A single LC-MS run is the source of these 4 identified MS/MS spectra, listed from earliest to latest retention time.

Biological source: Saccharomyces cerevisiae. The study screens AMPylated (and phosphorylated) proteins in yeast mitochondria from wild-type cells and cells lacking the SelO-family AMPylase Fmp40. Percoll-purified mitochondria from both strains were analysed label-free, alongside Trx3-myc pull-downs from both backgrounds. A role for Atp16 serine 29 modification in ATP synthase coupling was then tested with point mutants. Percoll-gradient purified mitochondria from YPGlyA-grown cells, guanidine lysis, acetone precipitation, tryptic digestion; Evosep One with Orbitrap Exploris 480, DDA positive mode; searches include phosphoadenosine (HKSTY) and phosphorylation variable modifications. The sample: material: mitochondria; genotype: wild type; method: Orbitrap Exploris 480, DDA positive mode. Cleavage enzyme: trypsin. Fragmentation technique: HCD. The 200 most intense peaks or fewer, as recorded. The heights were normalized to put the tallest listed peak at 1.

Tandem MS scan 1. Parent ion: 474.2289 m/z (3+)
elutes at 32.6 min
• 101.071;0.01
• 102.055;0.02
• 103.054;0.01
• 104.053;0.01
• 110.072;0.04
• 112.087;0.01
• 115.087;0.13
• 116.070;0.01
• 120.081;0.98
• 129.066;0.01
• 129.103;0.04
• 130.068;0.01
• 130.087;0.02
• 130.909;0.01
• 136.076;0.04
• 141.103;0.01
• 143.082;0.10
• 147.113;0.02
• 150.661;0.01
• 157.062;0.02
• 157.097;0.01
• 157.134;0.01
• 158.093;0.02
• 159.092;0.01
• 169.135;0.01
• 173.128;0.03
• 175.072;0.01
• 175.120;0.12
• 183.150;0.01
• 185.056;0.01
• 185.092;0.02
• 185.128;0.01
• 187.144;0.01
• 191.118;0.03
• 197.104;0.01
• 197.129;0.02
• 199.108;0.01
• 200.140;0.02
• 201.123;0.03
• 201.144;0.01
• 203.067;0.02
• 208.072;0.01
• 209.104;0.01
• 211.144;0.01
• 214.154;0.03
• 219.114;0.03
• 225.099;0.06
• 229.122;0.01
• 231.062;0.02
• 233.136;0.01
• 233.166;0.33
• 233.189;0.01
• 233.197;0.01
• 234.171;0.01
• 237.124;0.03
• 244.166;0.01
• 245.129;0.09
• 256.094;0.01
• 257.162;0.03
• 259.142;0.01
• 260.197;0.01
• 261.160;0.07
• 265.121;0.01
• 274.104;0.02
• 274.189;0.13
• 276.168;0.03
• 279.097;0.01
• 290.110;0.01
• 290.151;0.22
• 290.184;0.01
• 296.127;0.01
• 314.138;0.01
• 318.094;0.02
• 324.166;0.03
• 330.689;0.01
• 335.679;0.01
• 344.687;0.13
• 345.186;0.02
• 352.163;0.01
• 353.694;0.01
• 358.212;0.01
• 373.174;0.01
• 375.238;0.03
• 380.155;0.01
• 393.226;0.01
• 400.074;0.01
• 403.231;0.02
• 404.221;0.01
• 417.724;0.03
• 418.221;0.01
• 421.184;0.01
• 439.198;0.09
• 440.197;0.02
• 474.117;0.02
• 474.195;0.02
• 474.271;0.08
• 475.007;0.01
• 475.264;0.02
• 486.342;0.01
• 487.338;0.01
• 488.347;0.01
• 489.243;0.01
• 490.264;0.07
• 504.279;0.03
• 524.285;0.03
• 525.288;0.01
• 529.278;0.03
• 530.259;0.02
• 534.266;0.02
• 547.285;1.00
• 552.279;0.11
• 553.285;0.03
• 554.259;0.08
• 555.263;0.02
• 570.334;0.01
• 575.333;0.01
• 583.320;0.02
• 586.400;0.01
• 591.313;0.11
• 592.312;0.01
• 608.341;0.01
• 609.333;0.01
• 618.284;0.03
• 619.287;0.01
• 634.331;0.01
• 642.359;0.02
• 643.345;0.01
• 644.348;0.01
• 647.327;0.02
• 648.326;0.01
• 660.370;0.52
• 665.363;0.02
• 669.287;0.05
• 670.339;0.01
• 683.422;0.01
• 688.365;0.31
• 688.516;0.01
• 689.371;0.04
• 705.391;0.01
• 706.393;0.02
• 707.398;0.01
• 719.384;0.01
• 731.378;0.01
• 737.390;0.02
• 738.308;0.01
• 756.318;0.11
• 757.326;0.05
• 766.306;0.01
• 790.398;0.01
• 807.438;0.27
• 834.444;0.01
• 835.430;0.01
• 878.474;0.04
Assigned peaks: 175.120 -> y1+, 276.168 -> y2+, 554.259 -> y4+, 669.287 -> y5+, 756.318 -> y6+, 225.099 -> b2+, 324.166 -> b3+, 439.198 -> b4+, 552.279 -> b5+, 665.363 -> b6+, 158.093 -> y1-NH3+, 259.142 -> y2-NH3+, 738.308 -> y6-H2O+, 421.184 -> b4-H2O+, 534.266 -> b5-H2O+, 197.104 -> a2+, 524.285 -> a5+, 110.072 -> imm H, 112.087 -> imm R-NH3, 136.076 -> imm Y, 440.197 -> b4+ M+1, 525.288 -> a5+ M+1, 553.285 -> b5+ M+1, 555.263 -> y4+ M+1, 757.326 -> y6+ M+1
Candidate sequences:
1. SHVDLLSDDYTR - good
Modified residues: none
Molecular formula: C60H93N17O23
Backbone bonds with an ion: 9 of 11
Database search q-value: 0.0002
Organism: Saccharomyces cerevisiae
Residues whose order the peaks leave open: S1-H2, D9-Y10

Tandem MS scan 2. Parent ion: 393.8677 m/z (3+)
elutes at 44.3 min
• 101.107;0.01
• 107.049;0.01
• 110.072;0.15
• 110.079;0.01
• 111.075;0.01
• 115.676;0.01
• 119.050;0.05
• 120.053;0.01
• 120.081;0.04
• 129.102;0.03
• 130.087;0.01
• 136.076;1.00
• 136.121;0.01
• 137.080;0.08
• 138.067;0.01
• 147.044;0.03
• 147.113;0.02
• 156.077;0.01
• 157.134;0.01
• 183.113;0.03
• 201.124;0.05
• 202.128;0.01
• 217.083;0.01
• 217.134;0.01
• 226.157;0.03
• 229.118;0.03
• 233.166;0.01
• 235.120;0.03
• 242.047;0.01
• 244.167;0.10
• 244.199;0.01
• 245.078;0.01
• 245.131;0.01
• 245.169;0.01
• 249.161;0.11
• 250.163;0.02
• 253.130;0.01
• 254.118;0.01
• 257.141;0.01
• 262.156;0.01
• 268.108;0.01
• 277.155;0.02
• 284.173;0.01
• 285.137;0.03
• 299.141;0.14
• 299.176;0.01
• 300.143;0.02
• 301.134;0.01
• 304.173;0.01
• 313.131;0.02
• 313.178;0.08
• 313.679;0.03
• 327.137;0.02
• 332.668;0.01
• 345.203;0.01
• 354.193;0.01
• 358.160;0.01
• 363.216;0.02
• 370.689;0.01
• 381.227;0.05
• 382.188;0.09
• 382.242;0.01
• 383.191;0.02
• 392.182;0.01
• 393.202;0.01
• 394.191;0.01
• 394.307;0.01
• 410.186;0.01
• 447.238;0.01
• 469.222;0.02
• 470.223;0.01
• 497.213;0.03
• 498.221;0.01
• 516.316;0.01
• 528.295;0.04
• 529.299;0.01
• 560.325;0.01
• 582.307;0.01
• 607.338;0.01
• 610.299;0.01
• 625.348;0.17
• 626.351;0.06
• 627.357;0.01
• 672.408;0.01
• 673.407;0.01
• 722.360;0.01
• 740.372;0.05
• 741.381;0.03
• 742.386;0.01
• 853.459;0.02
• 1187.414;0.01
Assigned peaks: 147.113 -> y1+, 244.167 -> y2+, 381.227 -> y3+, 528.295 -> y4+, 625.348 -> y5+, 313.178 -> y5++, 740.372 -> y6+, 370.689 -> y6++, 853.459 -> y7+, 327.137 -> b2+, 129.102 -> y1-H2O+, 130.087 -> y1-NH3+, 226.157 -> y2-H2O+, 363.216 -> y3-H2O+, 722.360 -> y6-H2O+, 299.141 -> a2+, 201.124 -> LD-CO internal, 217.134 -> PF-CO internal, 229.118 -> LD internal, 235.120 -> HP internal, 245.131 -> PF internal, 249.161 -> YL-CO internal, 257.141 -> FH-CO internal, 277.155 -> YL internal, 285.137 -> FH internal, 382.188 -> PFH internal, 392.182 -> YLD internal, 497.213 -> DPFH internal, 101.107 -> imm K, 110.072 -> imm H, 120.081 -> imm F, 136.076 -> imm Y, 111.075 -> imm H M+1, 137.080 -> imm Y M+1, 202.128 -> LD-CO internal M+1, 250.163 -> YL-CO internal M+1, 300.143 -> a2+ M+1, 313.679 -> y5++ M+1, 383.191 -> PFH internal M+1, 498.221 -> DPFH internal M+1, 529.299 -> y4+ M+1, 626.351 -> y5+ M+1, 627.357 -> y5+ M+2, 741.381 -> y6+ M+1, 742.386 -> y6+ M+2
Candidate sequences:
1. YYLDPFHPK - firm
Modified residues: none
Molecular formula: C59H78N12O14
Backbone bonds with an ion: 7 of 8
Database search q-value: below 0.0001
Organism: Saccharomyces cerevisiae
Residues whose order the peaks leave open: none

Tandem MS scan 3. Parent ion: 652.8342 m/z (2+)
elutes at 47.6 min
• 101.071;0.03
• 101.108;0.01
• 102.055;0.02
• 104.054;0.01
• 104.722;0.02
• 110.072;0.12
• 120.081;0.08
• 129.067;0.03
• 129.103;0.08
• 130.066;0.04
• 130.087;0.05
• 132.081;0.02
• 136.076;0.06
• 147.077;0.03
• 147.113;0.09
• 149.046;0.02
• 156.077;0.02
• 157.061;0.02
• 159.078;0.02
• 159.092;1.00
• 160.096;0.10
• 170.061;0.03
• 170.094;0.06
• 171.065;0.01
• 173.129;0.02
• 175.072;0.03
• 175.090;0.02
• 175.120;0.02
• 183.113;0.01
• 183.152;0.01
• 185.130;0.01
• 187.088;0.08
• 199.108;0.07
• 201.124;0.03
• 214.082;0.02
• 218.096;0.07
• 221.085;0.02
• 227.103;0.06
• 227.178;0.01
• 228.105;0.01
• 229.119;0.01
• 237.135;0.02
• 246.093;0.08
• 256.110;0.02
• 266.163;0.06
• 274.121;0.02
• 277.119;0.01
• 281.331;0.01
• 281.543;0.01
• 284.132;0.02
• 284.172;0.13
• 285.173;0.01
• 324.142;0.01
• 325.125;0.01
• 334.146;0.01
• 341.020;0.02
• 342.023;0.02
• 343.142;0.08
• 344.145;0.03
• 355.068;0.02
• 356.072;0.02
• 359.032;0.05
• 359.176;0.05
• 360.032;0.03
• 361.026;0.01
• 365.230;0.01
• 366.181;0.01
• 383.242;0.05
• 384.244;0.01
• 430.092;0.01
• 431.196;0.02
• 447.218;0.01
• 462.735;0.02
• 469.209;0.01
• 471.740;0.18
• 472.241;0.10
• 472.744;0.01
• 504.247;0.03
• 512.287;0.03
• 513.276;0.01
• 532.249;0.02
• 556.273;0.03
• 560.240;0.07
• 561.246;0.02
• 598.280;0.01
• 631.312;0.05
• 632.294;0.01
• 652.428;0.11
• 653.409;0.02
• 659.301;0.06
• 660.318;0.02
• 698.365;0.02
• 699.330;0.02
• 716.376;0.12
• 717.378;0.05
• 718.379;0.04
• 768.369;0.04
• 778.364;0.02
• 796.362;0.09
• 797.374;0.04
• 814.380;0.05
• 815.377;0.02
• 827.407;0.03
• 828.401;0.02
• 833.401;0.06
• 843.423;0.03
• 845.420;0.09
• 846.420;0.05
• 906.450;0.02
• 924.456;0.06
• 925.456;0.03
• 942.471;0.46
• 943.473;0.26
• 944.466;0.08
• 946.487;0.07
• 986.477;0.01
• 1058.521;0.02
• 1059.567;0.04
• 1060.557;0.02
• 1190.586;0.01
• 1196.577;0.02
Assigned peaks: 147.113 -> y1+, 447.218 -> y4+, 504.247 -> y5+, 833.401 -> y8+, 946.487 -> y9+, 1059.567 -> y10+, 1190.586 -> y11+, 246.093 -> b2+, 359.176 -> b3+, 129.103 -> y1-H2O+, 130.087 -> y1-NH3+, 218.096 -> a2+, 101.108 -> imm K, 102.055 -> imm E, 104.054 -> imm M
Candidate sequences:
1. NMIIDTLGGNEK - good
Modified residues: none
Molecular formula: C54H93N15O20S
Backbone bonds with an ion: 7 of 11
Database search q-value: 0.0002
Organism: Saccharomyces cerevisiae
Residues whose order the peaks leave open: D5-L7, G9-E11

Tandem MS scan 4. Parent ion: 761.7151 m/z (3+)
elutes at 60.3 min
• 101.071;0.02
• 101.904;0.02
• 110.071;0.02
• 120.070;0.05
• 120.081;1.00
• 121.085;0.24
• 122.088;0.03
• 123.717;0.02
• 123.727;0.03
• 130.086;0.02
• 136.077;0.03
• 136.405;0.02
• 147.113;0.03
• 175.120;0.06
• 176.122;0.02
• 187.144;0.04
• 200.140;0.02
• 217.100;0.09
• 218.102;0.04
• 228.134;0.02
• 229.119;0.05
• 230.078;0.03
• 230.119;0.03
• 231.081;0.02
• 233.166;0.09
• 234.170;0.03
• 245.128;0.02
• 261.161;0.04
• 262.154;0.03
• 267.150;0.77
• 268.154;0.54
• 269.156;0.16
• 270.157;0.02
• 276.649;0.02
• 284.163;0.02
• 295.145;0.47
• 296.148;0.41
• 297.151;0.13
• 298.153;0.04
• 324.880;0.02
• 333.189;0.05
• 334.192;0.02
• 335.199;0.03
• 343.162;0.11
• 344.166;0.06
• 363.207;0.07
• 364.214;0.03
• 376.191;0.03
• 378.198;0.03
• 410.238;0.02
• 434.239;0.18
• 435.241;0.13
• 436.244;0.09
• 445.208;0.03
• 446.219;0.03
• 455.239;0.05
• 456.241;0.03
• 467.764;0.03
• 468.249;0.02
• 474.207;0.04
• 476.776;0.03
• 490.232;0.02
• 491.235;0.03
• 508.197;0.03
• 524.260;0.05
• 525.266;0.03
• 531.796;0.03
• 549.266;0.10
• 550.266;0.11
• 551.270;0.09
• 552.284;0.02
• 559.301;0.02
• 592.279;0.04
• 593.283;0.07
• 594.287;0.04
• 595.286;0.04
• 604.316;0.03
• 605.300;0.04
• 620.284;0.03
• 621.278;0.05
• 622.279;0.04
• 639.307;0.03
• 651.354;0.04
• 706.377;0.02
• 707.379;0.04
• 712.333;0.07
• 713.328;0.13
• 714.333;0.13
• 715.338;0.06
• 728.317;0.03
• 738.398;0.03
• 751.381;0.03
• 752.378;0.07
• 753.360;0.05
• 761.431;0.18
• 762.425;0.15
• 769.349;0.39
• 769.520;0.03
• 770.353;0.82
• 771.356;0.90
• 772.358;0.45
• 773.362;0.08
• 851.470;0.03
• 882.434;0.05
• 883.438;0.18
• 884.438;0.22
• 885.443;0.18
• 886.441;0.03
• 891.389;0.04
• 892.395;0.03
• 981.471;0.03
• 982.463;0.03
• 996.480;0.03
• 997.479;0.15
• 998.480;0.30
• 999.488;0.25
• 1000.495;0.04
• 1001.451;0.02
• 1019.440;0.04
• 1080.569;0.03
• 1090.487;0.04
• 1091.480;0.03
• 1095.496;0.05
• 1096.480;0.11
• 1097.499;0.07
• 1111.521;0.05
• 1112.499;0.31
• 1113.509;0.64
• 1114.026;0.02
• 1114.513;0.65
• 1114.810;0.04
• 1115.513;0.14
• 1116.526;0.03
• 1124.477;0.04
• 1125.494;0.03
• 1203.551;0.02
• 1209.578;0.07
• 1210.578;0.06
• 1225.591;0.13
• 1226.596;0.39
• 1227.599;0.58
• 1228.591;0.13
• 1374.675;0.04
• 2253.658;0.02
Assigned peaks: 147.113 -> y1+, 335.199 -> y3+, 728.317 -> y6+, 891.389 -> y7+, 1019.440 -> y8+, 1090.487 -> y9+, 1203.551 -> y10+, 455.239 -> b4+, 552.284 -> b5+, 276.649 -> b5++, 651.354 -> b6+, 738.398 -> b7+, 851.470 -> b8+, 476.776 -> b9++, 1080.569 -> b10+, 130.086 -> y1-NH3+, 217.100 -> y4-NH3++, 593.283 -> y10-H2O++, 467.764 -> b9-H2O++, 468.249 -> b9-NH3++, 531.796 -> b10-H2O++, 101.071 -> imm Q, 136.077 -> imm Y, 456.241 -> b4+ M+1, 892.395 -> y7+ M+1
Candidate sequences:
1. RSPNPVSLTQLAQYYDDSTK - good
Modified residues: none
Molecular formula: C99H155N27O35
Backbone bonds with an ion: 13 of 19
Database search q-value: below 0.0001
Organism: Saccharomyces cerevisiae
Residues whose order the peaks leave open: R1-N4, Y15-D17, S18-T19